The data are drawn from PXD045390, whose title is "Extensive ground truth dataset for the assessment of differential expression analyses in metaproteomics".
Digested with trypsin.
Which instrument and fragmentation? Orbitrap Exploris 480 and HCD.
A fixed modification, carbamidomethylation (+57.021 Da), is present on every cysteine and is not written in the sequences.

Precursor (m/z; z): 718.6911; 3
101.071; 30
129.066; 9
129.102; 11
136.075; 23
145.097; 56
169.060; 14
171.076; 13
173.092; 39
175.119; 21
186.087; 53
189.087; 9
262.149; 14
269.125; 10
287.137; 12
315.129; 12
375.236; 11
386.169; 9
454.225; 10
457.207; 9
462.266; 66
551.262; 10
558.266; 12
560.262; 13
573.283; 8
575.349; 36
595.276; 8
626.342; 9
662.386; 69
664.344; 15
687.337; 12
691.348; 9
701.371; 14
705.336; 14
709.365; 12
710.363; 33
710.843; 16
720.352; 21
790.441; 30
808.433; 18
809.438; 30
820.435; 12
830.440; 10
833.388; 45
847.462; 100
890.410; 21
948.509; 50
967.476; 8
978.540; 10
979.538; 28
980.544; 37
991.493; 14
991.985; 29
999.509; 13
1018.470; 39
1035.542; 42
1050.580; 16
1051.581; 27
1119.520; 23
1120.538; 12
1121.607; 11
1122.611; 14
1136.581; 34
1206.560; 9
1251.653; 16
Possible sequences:
1. TADNRFQGQTSTGQSISLSR 99%
Modifications: none; Molecular formula: C87H144N30O34; Explained intensity: 59%; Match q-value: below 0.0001; Observed mass: 2153.051 Da; Order not shown by the fragments: T1-A2, D3-R5
Annotation: Q immonium = 101.071, a2 = 145.097, internal-TS-H2O = 171.076, b2 = 173.092, y1 = 175.119, internal-TS = 189.087, y2 = 262.149, internal-GQT-H2O = 269.125, internal-GQT = 287.137, y3 = 375.236, y4 = 462.266, b10-H2O++ = 551.262, b5 = 558.266, b10++ = 560.262, y5 = 575.349, y6 = 662.386, b6 = 705.336, y7 = 790.441, y8-NH3 = 830.440, b7 = 833.388, y8 = 847.462, b8 = 890.410, y9 = 948.509, y18++ = 991.493, b9 = 1018.470, y10 = 1035.542, b10 = 1119.520, y11 = 1136.581, b11 = 1206.560
Another precursor seems to contribute: GQEAAGIVSFDGKR/2 at m/z 717.87, with b2 = 186.087, b3 = 315.129, b4 = 386.169, b5 = 457.207, y6 = 709.365, y7 = 808.433, y9 = 978.540